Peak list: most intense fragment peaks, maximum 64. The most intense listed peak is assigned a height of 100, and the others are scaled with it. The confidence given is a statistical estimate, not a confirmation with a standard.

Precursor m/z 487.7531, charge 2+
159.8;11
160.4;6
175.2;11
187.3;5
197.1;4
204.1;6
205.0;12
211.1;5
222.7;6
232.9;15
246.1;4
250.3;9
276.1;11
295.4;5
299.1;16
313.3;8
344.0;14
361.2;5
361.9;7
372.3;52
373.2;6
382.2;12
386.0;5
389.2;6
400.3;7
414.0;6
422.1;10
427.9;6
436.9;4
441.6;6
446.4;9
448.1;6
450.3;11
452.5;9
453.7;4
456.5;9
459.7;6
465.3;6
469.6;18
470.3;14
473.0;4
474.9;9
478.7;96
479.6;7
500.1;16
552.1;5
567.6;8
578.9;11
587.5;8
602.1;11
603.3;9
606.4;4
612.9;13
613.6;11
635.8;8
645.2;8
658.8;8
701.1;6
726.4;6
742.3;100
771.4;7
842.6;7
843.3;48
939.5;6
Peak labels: 204.1 = y(2)+, 372.3 = y(4)+, 500.1 = y(5)+, 742.3 = y(7)+, 843.3 = y(8)+, 422.1 = y(8)++, 232.9 = b(2)+, 361.9 = b(3)+, 771.4 = b(7)+, 344.0 = b(3)-H2O+, 205.0 = a(2)+, 478.7 = precursor-H2O++, 373.2 = y(4)+ isotope
Top candidate: MTELQPAGK
Estimated probability: 99%
Modified residues: none
Molecular formula: C41H71N11O14S
Calculated monoisotopic mass: 973.4903 Da
Explained intensity: 49%
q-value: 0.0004
Protein: Methionyl-tRNA formyltransferase (fmt, A0A2T5IRG2)
Neutral mass: 973.492 Da

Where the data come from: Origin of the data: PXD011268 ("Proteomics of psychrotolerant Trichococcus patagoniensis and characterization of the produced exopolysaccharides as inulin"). Material from Trichococcus patagoniensis was analysed. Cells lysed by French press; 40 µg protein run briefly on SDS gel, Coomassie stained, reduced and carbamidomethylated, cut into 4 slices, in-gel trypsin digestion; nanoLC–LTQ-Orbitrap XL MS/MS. The peptides come from proteins digested with trypsin. Fragmented by CID. MS2 resolution: low (0.5 m/z tolerance).